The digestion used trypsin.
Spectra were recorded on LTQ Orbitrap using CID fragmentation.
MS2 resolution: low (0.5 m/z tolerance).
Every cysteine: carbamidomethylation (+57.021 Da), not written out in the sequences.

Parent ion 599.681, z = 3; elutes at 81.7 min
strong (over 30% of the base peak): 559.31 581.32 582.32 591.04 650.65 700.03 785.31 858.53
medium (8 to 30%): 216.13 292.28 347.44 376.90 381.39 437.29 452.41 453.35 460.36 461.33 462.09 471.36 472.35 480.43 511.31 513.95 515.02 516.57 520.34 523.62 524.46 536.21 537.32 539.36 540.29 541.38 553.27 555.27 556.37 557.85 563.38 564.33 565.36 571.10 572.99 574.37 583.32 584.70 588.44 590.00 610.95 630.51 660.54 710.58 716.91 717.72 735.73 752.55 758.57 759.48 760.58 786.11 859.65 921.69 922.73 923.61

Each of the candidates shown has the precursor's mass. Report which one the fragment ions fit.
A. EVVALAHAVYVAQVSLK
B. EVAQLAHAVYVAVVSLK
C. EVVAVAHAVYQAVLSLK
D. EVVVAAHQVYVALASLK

C; EVVAVAHAVYQAVLSLK. b and y ions matched to peaks: 7 for A, 6 for B, 13 for C and 4 for D.

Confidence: very strong
Peak labels: 347.44 y3, 460.36 y4, 520.34 b10 2+, 559.31 y5, 584.70 b11 2+, 630.51 y6, 650.65 y12 2+, 700.03 y13 2+, 735.73 y14 2+, 758.57 y7, 785.31 y15 2+, 858.53 b9-H2O, 859.65 b9-H2O isotope, 921.69 y8